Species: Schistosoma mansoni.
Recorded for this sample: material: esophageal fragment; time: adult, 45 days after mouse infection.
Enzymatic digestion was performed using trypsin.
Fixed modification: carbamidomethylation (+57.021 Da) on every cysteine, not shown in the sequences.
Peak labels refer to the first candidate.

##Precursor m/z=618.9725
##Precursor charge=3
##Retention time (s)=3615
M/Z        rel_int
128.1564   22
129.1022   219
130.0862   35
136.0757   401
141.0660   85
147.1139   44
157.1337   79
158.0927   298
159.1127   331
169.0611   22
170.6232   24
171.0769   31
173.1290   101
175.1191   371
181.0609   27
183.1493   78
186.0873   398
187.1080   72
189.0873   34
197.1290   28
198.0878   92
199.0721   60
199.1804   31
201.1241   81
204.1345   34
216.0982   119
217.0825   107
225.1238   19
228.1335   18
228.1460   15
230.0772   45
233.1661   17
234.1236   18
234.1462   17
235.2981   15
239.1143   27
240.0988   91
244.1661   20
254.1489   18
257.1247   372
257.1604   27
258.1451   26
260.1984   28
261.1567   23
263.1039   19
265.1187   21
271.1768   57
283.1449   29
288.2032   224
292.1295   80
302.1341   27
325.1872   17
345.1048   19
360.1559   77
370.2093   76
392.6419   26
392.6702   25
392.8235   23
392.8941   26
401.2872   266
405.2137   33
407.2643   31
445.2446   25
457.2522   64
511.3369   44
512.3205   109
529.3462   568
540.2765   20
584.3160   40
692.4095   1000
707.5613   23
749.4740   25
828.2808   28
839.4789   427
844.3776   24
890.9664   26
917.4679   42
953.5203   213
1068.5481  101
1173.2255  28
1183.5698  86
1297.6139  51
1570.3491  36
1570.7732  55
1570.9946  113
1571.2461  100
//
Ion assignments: 136.0757: imm Y | 158.0927: a2 | 169.0611: b2-NH3 | 171.0769: ST-H2O internal | 173.1290: LS-CO internal | 175.1191: y1 | 186.0873: b2 | 189.0873: ST internal | 198.0878: TN-H2O internal | 201.1241: LS internal | 216.0982: TN internal | 230.0772: ND internal | 239.1143: b3-H2O | 240.0988: b3-NH3 | 257.1247: b3 | 271.1768: y2-NH3 | 288.2032: y2 | 292.1295: YQ internal | 345.1048: NDD internal | 370.2093: b4 | 401.2872: y3 | 405.2137: YQL internal | 511.3369: y4-H2O | 512.3205: y4-NH3 | 529.3462: y4 | 540.2765: b6-H2O | 692.4095: y5 | 839.4789: y6 | 953.5203: y7 | 1068.5481: y8 | 1183.5698: y9 | 1297.6139: y10
Sequence: NAALSTNDDNFYQLIR
ID confidence: 99%
Precursor mass error: +2.6 ppm | Explained intensity: 70% | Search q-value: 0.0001 | Order not shown by the fragments: N1-A2, S5-T6